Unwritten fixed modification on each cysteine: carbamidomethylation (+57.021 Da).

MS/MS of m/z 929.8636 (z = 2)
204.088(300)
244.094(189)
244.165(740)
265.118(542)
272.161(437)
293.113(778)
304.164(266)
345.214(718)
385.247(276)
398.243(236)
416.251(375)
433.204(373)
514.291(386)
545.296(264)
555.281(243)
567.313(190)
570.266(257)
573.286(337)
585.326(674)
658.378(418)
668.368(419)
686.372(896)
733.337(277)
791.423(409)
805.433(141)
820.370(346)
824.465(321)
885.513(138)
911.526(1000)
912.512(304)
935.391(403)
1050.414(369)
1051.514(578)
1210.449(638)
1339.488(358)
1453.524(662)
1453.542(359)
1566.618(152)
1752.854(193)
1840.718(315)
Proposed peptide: EYINECDSDYHEER
Confidence: high
Modified residues: only the fixed ones
Chemical formula: C76H107N21O32S
Theoretical neutral mass: 1857.7112 Da
Mass error: +0.8 ppm
Bond coverage: 10 of 13
Precursor neutral mass: 1857.713 Da
Identified fragments: 265.118 a2+ | 293.113 b2+ | 304.164 y2+ | 433.204 y3+ | 570.266 y4+ | 733.337 y5+ | 935.391 y7+ | 1050.414 y8+ | 1210.449 y9+ | 1339.488 y10+ | 1453.524 y11+ | 1566.618 y12+

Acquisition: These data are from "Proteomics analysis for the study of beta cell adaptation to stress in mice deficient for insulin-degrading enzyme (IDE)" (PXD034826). Sample organism: Mus musculus. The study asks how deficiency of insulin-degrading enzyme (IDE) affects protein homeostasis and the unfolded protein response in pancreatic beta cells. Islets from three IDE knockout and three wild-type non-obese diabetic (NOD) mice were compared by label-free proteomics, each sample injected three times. Digested with trypsin. Spectrometer: timsTOF. These are deconvoluted peaks, so an ion of higher charge, the precursor included, can appear at its 1+ m/z.